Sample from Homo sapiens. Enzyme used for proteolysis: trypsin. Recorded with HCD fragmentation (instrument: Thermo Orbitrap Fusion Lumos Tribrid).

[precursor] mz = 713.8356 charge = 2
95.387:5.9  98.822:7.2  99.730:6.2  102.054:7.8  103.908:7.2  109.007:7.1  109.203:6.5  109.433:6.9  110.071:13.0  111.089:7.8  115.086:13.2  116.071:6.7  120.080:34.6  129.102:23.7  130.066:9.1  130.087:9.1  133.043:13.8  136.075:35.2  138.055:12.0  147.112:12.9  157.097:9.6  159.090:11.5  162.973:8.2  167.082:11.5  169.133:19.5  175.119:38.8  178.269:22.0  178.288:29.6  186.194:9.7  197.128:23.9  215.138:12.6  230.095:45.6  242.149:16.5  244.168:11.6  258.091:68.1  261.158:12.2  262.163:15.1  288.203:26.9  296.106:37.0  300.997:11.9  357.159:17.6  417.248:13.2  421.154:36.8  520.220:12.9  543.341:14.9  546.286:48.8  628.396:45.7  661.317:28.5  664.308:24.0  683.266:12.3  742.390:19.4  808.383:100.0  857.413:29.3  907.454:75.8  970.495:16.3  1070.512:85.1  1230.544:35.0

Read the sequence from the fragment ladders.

The neutral mass of the precursor (m/z 713.8356, 2+) is 1425.657 Da.

For the y series, read from the C-terminus and start from water plus a proton (19.018):
y1 175.119: +156.101 = R
y2 288.203: +113.084 = L/I
y3 417.248: +129.045 = E
y4 546.286: +129.038 = E
y5 661.317: +115.031 = D
y6 808.383: +147.066 = F
y7 907.454: +99.071 = V
y8 1070.512: +163.058 = Y
y9 1230.544: +160.032 = C(+57.02)
Between the last y ion and the whole peptide (MH+): 196.12 = perhaps P + V (order unknown)

b ladder as read from the N-terminus, with a proton (1.007) as the base:
b2 197.128: +196.121 = perhaps P + V (order unknown)
b3 357.159: +160.031 = C(+57.02)
b4 520.220: +163.061 = Y

The steps fix [196.121]C(+57.02)YVFDEELR, where a mass stands for residues that they leave open. I and L are not distinguished.

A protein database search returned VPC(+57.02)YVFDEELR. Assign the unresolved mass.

- VP: calculated 196.121, observed 196.121
Calculated mass 1425.660 Da; observed 1425.657 Da.

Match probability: 99%
Peaks accounted for: imm E = 102.05, imm F = 120.08, imm C(cam) = 133.04, imm Y = 136.08, a2 = 169.13, y1 = 175.12, b2 = 197.13, internal PC(+57.02)-CO = 230.10, internal PC(+57.02) = 258.09, y2 = 288.20, b3 = 357.16, y3 = 417.25, internal PC(+57.02)Y = 421.15, b4 = 520.22, y4 = 546.29, y5 = 661.32, y10++ = 664.31, y6 = 808.38, y7 = 907.45, y8 = 1070.51, y9 = 1230.54